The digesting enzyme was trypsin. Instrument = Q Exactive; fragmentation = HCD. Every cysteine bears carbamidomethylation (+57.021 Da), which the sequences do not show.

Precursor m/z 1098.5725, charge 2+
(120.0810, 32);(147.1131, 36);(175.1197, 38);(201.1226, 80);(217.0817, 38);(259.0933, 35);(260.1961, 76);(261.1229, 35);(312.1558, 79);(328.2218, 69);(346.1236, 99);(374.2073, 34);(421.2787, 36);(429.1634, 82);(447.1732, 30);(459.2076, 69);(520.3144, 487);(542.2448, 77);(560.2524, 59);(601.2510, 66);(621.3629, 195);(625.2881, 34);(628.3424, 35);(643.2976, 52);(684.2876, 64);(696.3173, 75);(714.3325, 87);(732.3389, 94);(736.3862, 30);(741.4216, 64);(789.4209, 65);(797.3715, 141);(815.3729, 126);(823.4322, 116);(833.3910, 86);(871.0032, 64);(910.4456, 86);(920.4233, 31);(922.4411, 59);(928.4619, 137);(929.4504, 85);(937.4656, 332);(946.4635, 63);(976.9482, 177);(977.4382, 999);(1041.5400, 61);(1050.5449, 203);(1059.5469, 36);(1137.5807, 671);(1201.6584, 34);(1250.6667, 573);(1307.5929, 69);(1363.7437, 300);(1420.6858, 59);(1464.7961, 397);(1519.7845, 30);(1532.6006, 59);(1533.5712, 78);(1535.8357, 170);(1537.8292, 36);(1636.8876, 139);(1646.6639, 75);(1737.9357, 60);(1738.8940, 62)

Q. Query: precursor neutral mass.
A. Taking the proton mass 1.00728 off the m/z and then multiplying by 2 gives 2195.130 Da.

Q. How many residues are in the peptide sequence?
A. The peptide has 20 residues.

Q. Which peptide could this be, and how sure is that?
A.
#1 LSEETTATLLSINSDTPYLK: 99%

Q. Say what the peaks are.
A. y_1 = 147.1131 | b_2 = 201.1226 | internal-SE = 217.0817 | internal-EE = 259.0933 | y_2 = 260.1961 | internal-PY = 261.1229 | b_3-H2O = 312.1558 | internal-TLL = 328.2218 | internal-SEE = 346.1236 | internal-PYL = 374.2073 | internal-SEET = 447.1732 | b_4 = 459.2076 | y_4 = 520.3144 | b_5-H2O = 542.2448 | b_5 = 560.2524 | y_5 = 621.3629 | b_6-H2O = 643.2976 | b_7-H2O = 714.3325 | b_7 = 732.3389 | y_6 = 736.3862 | b_8-H2O = 815.3729 | y_7 = 823.4322 | b_8 = 833.3910 | y_8-NH3 = 920.4233 | b_9-H2O = 928.4619 | y_8 = 937.4656 | b_9 = 946.4635 | b_10-H2O = 1041.5400 | y_9 = 1050.5449 | b_10 = 1059.5469 | y_10 = 1137.5807 | y_11 = 1250.6667 | y_12 = 1363.7437 | y_13 = 1464.7961 | y_14 = 1535.8357 | y_15 = 1636.8876 | y_16 = 1737.9357

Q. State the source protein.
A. Meiosis regulator for oocyte development (MIOS, F1NS24, Gallus gallus), residues 45 to 64.

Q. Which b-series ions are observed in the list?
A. b2, b4, b5, b7, b8, b9 and b10.

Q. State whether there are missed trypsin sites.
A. It has none.